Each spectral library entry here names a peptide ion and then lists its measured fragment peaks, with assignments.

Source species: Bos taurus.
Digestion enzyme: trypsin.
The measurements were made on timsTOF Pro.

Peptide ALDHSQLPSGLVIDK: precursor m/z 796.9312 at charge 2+
262.138	11 <y2>
375.219	31 <y3>
375.231	11
394.170	11
437.209	27 <b4>
496.245	31 <a5>
524.237	42 <b5>
546.297	13
588.385	14
627.656	11
639.351	11
644.398	22 <y6>
652.304	54 <b6>
682.372	20
695.859	14 <y13-H2O^2>
731.433	10 <y7>
738.398	12
765.385	152 <b7>
788.428	37 <precursor-NH3^2>
828.476	121 <y8>
941.559	14 <y9>
988.473	23 <b10-H2O>
1006.497	22 <b10>
1069.628	18 <y10>
1120.571	18
1156.656	26 <y11>
1157.642	24
1218.635	11 <b12>
1293.713	62 <y12>
1331.723	11 <b13>
1408.737	77 <y13>
1574.850	137
1592.856	1000 <precursor>
Probability correct: 99%